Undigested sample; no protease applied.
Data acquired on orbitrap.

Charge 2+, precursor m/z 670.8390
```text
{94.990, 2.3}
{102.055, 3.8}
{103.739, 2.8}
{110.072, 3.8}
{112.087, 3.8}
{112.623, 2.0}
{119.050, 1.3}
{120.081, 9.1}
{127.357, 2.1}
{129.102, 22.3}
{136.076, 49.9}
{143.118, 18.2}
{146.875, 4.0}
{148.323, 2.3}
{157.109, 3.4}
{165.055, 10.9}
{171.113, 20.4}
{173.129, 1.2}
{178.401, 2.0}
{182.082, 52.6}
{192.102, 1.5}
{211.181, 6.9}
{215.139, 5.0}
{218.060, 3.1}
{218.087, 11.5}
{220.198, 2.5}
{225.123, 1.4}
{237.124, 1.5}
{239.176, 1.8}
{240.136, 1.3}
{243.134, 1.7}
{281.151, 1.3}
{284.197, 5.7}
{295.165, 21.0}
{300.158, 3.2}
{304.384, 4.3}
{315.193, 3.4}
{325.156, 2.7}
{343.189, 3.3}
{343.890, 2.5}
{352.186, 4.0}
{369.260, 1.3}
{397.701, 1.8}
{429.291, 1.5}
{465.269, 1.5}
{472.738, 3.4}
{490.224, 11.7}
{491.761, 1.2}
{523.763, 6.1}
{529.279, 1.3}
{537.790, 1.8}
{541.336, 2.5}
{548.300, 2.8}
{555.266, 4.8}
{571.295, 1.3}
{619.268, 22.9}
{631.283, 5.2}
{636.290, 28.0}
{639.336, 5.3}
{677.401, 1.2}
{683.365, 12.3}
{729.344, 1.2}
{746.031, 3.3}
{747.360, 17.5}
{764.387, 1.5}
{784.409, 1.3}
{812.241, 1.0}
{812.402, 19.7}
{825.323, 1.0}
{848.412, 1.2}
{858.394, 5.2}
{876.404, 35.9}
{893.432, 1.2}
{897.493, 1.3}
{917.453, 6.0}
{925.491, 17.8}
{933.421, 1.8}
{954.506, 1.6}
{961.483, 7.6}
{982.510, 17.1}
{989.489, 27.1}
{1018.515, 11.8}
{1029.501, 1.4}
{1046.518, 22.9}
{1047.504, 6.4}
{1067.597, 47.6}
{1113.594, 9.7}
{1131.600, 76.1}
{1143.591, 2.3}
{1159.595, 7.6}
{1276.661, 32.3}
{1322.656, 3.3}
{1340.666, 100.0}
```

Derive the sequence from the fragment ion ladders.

For the precursor at m/z 670.8390 in charge state 2+, the neutral mass is 1339.663 Da.

y-ion ladder, read starting at the C-terminus, from H2O plus a proton (19.018):
y1 182.082: +163.064 = Y
y2 295.165: +113.083 = L/I
y3 352.186: +57.021 = G
y4 465.269: +113.083 = L/I
Step from the final y ion to the whole peptide (MH+): 875.40 = unidentified residues

Start at 1.007 (a proton) and follow the b series from the N-terminus:
b2 343.189: +342.182 = a gap (could be R + W, in either order)
b3 490.224: +147.035 = M(+15.99)
b4 619.268: +129.044 = E
b5 747.360: +128.092 = K
b6 876.404: +129.044 = E
b7 989.489: +113.085 = L/I
b8 1046.518: +57.029 = G
b9 1159.595: +113.077 = L/I
From the last b ion to the whole peptide (MH+, less water): 163.07 = Y

From these steps alone: [gap 342.182]M(ox)EKELGLY. L stands for leucine or isoleucine, which have the same mass.

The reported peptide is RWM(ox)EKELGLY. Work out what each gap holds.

RW weighs 342.180, for the gap of 342.182.
Its calculated mass is 1339.659 Da, and the precursor gives 1339.663.

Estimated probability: 99%
Explained peaks: 102.06 (imm. E) | 112.09 (imm. R-NH3) | 136.08 (imm. Y) | 182.08 (y1) | 284.20 (internal LGL) | 295.17 (y2) | 300.16 (internal ELG) | 315.19 (a2) | 343.19 (b2) | 352.19 (y3) | 465.27 (y4) | 490.22 (b3) | 523.76 (b8²⁺) | 555.27 (b4-CH4SO) | 571.30 (b9-H2O²⁺) | 619.27 (b4) | 683.37 (b5-CH4SO) | 729.34 (b5-H2O) | 747.36 (b5) | 812.40 (b6-CH4SO) | 848.41 (a6) | 858.39 (b6-H2O) | 876.40 (b6) | 925.49 (b7-CH4SO) | 982.51 (b8-CH4SO) | 989.49 (b7) | 1018.52 (a8) | 1046.52 (b8) | 1131.60 (a9) | 1159.60 (b9) | 1340.67 (precursor)